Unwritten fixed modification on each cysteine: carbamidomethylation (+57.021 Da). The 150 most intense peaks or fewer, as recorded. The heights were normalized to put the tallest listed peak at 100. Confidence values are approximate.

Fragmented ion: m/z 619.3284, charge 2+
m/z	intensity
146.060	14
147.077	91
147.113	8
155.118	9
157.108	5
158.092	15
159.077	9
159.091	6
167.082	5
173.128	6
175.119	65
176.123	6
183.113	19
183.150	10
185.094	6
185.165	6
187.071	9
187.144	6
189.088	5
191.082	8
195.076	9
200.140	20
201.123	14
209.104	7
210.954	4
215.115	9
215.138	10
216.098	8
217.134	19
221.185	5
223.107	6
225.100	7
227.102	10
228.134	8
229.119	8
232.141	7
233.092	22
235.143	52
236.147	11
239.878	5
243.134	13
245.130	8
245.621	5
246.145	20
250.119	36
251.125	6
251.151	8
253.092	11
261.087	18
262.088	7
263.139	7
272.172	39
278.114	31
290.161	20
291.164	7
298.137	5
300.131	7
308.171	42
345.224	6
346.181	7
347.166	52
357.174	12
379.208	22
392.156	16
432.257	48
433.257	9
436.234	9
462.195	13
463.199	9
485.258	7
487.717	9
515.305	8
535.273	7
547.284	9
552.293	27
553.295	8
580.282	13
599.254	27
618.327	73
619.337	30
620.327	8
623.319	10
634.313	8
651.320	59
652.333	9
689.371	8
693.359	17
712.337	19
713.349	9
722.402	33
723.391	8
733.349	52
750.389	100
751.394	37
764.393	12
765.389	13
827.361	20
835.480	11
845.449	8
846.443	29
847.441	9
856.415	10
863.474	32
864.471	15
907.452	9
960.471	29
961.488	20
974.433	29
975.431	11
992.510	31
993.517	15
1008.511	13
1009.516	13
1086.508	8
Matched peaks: y1+ = 147.077 | y2+ = 246.145 | b3+ = 308.171 | b4+ = 379.208 | b5+ = 436.234 | b8+ = 651.320 | b9+ = 750.389 | b10+ = 863.474 | b11+ = 992.510 | y2-H2O+ = 228.134 | y2-NH3+ = 229.119 | y3-H2O+ = 357.174 | b3-H2O+ = 290.161 | a10+ = 835.480 | int(GTG) = 216.098 | b3-H2O+ isotope = 291.164 | b9+ isotope = 751.394 | b10+ isotope = 864.471 | b11+ isotope = 993.517
Top candidate: GLHAGTGGVIEVQ, probability 99%
Modified residues: none
Formula: C53H88N16O18
Explained intensity: 28%
Cleavages seen: 8 of 12
Protein match: Probable endonuclease LCL3 (MMYC01_207654, A0A175VX81)
Location: 138-150
Taxon: Madurella mycetomatis
Observed mass: 1236.642 Da
Cleavage: one end was not made by the enzyme

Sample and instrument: The biological material was derived from Madurella mycetomatis. Digestion enzyme: trypsin. The instrument was Q Exactive, and the fragmentation method was HCD.